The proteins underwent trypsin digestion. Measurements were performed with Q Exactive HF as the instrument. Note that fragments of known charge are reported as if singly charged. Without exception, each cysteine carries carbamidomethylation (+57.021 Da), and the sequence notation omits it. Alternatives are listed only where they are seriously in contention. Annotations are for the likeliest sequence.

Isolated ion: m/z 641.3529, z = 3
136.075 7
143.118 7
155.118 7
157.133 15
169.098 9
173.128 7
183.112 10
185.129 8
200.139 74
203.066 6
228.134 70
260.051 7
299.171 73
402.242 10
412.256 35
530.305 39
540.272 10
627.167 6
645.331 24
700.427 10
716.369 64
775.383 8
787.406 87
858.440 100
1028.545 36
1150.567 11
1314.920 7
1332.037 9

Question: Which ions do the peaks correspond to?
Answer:
858.440,y8
787.406,y7
200.139,a2
299.171,b3
228.134,b2
716.369,y6
530.305,y4
1028.545,y10
412.256,b4
645.331,y5
157.133,IA-CO internal
402.242,y3
169.098,PA internal
185.129,IA internal

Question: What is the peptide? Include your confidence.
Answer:
1. NIAIIGSGPAGLAAADQLNR | 0.99

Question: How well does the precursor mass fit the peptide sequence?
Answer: Calculated m/z 641.3533 implies an error of -0.7 ppm.

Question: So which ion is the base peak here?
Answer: m/z 858.440, ion y8, the last 8 residues (AAADQLNR), charge 1+.